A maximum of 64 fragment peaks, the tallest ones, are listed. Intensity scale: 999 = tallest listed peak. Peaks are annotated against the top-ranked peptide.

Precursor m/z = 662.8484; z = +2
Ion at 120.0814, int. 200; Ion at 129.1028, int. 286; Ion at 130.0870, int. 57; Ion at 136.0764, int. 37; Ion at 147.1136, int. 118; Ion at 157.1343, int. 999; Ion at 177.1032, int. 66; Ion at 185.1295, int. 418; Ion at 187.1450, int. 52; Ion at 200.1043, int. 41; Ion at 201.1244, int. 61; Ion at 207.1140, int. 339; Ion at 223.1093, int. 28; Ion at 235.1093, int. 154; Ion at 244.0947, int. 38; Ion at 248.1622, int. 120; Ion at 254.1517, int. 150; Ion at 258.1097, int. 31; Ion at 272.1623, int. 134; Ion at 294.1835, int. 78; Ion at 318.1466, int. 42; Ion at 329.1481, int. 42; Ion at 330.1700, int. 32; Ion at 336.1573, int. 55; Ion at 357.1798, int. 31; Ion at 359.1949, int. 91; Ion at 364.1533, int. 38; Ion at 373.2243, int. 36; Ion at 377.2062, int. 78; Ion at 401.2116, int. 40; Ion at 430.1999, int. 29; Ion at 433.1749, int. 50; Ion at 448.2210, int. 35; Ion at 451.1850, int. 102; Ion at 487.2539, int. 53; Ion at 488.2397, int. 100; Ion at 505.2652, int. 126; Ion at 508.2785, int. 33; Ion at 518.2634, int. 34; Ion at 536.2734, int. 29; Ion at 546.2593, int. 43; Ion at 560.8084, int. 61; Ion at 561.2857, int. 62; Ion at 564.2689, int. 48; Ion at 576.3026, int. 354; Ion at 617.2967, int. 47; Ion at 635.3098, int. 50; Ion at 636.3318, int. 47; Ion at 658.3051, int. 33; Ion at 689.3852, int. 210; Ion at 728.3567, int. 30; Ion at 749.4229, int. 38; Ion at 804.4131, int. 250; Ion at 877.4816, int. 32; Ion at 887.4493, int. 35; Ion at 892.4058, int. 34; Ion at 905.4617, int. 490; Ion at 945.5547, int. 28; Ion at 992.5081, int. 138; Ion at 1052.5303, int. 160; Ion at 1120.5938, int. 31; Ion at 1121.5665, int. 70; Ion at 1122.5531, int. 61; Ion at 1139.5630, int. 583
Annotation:
  129.1028 y1-H2O
  120.0814 F immonium
  992.5081 y8
  147.1136 y1
  488.2397 y8-NH3^2+
  294.1835 y2
  177.1032 a2
  560.8084 y9^2+
  130.0870 y1-NH3
  636.3318 y5
  749.4229 y6
  448.2210 b4
  508.2785 y4
  877.4816 y7
Leading candidate: GFKDQIQDVFK
Match probability: 0.90
Mods: none
Formula: C61H93N15O18
Error: -0.0 ppm
Share of listed intensity explained: 17%
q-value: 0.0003
Measured neutral mass: 1323.682 Da
Residues the ladder does not order: G1-F2, D8-V9
Another precursor seems to contribute: AISFTDIAQETK [z=2] - b2 185.1295, y2 248.1622, b3 272.1623, y3 377.2062, y4 505.2652, y5 576.3026, b6 635.3098, y6 689.3852, y7 804.4131, y8 905.4617, y9 1052.5303, y10 1139.5630

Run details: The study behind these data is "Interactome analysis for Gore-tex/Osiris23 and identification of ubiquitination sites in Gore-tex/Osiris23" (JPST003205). Source species: Drosophila melanogaster. Sample details: strain: Schneider 2 (S2) cells; material: cultured cells; medium: Sf-900II serum-free medium. Peptides were produced with trypsin as the protease.